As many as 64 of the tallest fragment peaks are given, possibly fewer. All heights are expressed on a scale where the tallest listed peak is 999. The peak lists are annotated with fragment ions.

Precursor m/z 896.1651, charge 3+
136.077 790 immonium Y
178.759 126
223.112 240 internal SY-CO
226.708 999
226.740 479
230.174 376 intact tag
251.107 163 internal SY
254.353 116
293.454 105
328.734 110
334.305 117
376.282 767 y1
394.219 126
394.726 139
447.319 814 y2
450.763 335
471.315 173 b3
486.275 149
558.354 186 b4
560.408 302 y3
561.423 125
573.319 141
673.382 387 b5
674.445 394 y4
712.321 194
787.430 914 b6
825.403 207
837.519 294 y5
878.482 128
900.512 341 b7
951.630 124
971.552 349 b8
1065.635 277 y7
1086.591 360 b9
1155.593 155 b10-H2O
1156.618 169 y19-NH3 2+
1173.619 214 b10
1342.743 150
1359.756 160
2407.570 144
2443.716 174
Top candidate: (+229.16)-AGLSDNLADSVSYVDIYNLAK(+229.16) (prob. 0.99)
Elemental formula: C114[13C]8H194N26[15N]2O39
Calculated mass: 2685.4267 Da
Bonds covered: 14 of 20
Protein's organism: Arabidopsis thaliana
Neutral mass: 2685.473 Da

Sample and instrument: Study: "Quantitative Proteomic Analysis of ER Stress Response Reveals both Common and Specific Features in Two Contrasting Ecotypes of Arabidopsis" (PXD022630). Species: Arabidopsis thaliana. Proteolytic enzyme: trypsin. Measured on Q Exactive (HCD).